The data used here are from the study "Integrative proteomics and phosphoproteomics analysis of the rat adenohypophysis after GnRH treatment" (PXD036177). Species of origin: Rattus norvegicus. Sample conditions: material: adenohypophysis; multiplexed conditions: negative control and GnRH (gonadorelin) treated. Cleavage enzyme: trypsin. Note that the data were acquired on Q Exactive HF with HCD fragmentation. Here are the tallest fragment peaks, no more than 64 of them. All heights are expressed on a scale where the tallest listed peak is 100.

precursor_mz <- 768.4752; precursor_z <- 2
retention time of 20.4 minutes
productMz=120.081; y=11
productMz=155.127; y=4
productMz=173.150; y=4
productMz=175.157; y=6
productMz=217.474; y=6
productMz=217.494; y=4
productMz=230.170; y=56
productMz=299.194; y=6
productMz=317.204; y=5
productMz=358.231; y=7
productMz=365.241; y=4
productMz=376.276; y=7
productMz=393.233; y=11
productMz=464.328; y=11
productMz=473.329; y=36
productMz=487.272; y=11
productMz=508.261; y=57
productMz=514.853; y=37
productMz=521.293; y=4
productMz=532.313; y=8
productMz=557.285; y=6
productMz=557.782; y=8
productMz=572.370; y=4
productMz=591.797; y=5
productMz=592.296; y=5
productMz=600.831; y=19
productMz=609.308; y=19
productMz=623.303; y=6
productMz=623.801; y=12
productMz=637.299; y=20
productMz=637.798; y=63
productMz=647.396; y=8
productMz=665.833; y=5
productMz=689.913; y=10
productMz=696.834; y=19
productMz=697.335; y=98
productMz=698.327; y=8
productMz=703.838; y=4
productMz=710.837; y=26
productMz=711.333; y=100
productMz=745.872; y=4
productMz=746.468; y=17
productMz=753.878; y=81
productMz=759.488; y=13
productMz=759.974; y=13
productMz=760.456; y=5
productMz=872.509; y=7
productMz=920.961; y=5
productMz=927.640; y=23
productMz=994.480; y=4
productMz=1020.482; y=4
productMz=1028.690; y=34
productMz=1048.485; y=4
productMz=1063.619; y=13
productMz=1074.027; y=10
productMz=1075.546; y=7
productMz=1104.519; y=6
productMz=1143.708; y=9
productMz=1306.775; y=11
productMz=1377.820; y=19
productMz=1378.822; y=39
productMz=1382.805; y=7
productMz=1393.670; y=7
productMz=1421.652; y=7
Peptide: (tmt)-YDTPK(tmt)PK(tmt) - confident, 98%
Elemental formula: C63[13C]12H121N12[15N]3O18
Theoretical neutral mass: 1534.9328 Da
Error: +2.0 ppm
Matched intensity: 30%
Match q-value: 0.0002
Neutral mass: 1534.936 Da
Order not fixed by the main ion series: P4-K5
Ion assignments: b_2 (508.261), whole tag (230.170), y_5 2+ (514.853), y_2 (473.329), y_5 (1028.690), y_4 (927.640), b_3 (609.308), b_5 (1063.619), b_1 (393.233), y_4 2+ (464.328), y_6 (1143.708), b_5 2+ (532.313), y_1 (376.276), a_1 (365.241)